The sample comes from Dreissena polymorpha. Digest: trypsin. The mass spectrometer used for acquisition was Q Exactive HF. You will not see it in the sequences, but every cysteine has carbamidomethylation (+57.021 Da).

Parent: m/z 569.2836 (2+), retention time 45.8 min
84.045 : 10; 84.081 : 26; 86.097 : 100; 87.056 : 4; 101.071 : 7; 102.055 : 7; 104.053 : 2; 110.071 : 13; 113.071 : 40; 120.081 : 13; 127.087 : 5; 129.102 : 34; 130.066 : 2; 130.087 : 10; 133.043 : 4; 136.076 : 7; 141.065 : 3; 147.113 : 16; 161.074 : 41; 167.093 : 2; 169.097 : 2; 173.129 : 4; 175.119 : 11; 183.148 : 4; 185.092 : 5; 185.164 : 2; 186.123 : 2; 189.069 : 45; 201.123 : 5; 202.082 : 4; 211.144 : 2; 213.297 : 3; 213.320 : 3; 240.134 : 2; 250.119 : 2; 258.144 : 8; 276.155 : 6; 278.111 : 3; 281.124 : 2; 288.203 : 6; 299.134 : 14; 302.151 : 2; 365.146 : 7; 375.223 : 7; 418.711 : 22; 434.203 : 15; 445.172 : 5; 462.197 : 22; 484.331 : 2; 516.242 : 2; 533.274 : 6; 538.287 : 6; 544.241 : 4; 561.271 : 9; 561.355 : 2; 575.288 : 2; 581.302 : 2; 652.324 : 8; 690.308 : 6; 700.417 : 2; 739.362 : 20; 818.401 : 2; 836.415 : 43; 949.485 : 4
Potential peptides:
* GMLPSNYVEK: 0.99
Mods: none
Elemental formula: C50H80N12O16S
Monoisotopic mass: 1136.5536 Da
Mass error: -0.8 ppm
Share of listed intensity explained: 73%
Bond coverage: 8 of 9
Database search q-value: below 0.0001
Precursor neutral mass: 1136.553 Da
Residues the ladder does not order: G1-M2
Fragment ions: 147.113 [y1], 276.155 [y2], 375.223 [y3], 538.287 [y4], 652.324 [y5], 739.362 [y6], 836.415 [y7], 418.711 [y7^2+], 189.069 [b2], 302.151 [b3], 129.102 [y1-H2O], 130.087 [y1-NH3], 258.144 [y2-H2O], 818.401 [y7-H2O], 161.074 [a2], 183.148 [internal LP-CO], 185.092 [internal PS], 202.082 [internal SN], 211.144 [internal LP], 250.119 [internal NY-CO], 278.111 [internal NY], 281.124 [internal PSN-H2O], 299.134 [internal PSN], 365.146 [internal SNY], 462.197 [internal PSNY], 690.308 [internal PSNYVE], 84.045 [imm E-H2O], 84.081 [imm K-NH3], 86.097 [imm L/I], 87.056 [imm N], 102.055 [imm E], 104.053 [imm M], 136.076 [imm Y]